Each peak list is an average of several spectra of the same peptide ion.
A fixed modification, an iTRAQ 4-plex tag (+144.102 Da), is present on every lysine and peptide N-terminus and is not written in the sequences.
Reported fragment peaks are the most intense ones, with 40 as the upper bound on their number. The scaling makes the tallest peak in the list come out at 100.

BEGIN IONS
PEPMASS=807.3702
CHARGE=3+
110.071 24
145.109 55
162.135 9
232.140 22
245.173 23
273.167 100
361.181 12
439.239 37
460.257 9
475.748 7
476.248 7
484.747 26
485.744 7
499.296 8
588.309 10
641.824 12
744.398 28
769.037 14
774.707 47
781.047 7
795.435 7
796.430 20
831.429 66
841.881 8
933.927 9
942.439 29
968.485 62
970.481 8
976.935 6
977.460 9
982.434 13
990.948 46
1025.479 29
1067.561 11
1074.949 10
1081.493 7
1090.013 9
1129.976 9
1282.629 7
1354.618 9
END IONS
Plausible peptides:
* QPS(ph)PSQSSDSQVHSGVQVEGR: fairly confident
Theoretical neutral mass: 2419.0887 Da | Bond coverage: 10 of 20
Identified fragments: 232.140 = y2 +GR; 361.181 = y3 +E; 588.309 = y5 +QV; 744.398 = y7 +GV; 831.429 = y8 +S; 968.485 = y9 +H; 484.747 = y9^2; 1067.561 = y10 +V; 641.824 = y12^2 +SQ; 942.439 = y18^2; 273.167 = b1 +Q; 475.748 = y9-H2O^2; 841.881 = y16-NH3^2; 933.927 = y18-NH3^2; 1025.479 = y20-H3PO4^2; 439.239 = b3-H3PO4; 1354.618 = b12-H3PO4; 245.173 = a1; 774.707 = p-H3PO4^3; 110.071 = imm(H); 145.109 = intact tag; 476.248 = y9-H2O^2+i

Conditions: Biological source: Mus musculus. The peptide ions were fragmented by HCD.